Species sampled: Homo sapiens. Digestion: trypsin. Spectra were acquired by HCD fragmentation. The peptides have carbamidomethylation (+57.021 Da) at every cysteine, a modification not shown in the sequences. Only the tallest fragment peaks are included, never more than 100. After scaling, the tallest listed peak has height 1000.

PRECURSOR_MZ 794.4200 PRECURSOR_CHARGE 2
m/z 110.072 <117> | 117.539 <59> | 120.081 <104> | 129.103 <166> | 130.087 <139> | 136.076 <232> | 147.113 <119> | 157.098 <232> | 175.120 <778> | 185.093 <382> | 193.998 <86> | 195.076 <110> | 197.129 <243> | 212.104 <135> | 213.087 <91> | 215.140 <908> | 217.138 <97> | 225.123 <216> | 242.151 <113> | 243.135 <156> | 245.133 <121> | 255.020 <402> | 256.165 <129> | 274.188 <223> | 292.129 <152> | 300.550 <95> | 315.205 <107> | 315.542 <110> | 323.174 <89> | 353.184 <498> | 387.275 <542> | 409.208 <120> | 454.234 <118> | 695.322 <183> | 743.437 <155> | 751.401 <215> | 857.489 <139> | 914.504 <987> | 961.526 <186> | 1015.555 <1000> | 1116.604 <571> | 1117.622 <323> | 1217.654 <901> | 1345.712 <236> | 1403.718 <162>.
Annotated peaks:
175.120	y1
215.140	a2
225.123	b2-18
242.151	int. IQ
243.135	b2
274.188	y2
353.184	b3-18
387.275	y3
454.234	b4-18
743.437	y6
857.489	y7
914.504	y8
1015.555	y9
1116.604	y10
1217.654	y11
1345.712	y12
Candidate sequences:
1. EIQTTTGNQ(deam)QVLVR | 55%
2. EIQTTTGNQQ(deam)VLVR | 40%
Protein match: Retinol dehydrogenase 11 (RDH11, Q8TC12); Protein positions: 84-97; Measured neutral mass: 1586.825 Da